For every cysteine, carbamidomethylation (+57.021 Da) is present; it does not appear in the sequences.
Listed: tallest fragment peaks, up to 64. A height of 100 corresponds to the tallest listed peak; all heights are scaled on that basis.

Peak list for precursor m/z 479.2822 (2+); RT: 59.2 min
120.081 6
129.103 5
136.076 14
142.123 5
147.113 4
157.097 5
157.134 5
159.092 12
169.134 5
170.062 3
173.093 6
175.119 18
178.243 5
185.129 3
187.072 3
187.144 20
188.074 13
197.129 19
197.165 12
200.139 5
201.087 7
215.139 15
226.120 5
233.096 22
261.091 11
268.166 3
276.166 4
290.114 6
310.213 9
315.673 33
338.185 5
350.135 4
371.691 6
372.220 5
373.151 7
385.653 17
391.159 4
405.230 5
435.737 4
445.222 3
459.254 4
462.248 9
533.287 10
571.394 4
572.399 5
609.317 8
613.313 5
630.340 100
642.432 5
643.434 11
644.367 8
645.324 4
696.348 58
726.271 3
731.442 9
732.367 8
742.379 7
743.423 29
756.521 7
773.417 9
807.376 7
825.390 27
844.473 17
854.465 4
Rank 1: LTLPQMVR
How sure: firm, 99%
Modified residues: none
Elemental formula: C42H76N12O11S
Monoisotopic mass: 956.5477 Da
Matched intensity: 41%
Stretches of unproven order: M6-V7
Fragment ions:
630.340: y5
315.673: y5²⁺
743.423: y6
187.144: a2
197.129: b2-H2O
175.119: y1
844.473: y7
215.139: b2
533.287: y4
310.213: b3-H2O
613.313: y5-NH3
226.120: PQ internal
405.230: y3
Probable co-eluting peptide: MESFWTR (2+), giving b2 261.091, y2 276.166, y3 462.248, y4 609.317, y5 696.348, y6 825.390

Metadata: Sample origin: Moorella thermoacetica ATCC 39073. The sample: strain: ATCC 39073. The protease here was trypsin. Instrument: Orbitrap Fusion Lumos, HCD.